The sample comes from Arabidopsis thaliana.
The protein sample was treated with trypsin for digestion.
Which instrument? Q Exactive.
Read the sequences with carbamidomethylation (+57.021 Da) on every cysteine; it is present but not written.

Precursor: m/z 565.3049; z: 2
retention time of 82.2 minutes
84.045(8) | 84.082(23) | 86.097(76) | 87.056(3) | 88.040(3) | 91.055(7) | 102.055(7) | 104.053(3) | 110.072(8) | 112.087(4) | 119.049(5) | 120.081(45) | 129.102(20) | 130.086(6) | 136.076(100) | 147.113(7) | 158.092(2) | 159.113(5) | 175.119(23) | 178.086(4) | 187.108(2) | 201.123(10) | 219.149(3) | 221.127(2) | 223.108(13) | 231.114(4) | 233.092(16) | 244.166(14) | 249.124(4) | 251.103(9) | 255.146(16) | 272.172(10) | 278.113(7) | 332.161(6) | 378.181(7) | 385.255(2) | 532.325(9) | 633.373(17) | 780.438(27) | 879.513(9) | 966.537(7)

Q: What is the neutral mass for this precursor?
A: In daltons, 1128.595, from (m/z − 1.00728) × 2.

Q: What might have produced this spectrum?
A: YSVFTFLPR (0.99)

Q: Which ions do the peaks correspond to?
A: 175.119 = y1, 272.172 = y2, 385.255 = y3, 532.325 = y4, 633.373 = y5, 780.438 = y6, 879.513 = y7, 966.537 = y8, 251.103 = b2, 158.092 = y1-NH3, 255.146 = y2-NH3, 233.092 = b2-H2O, 332.161 = b3-H2O, 223.108 = a2, 159.113 = internal SV-CO, 187.108 = internal SV, 221.127 = internal FT-CO, 231.114 = internal FT-H2O, 249.124 = internal FT, 86.097 = imm L/I, 112.087 = imm R-NH3, 120.081 = imm F, 136.076 = imm Y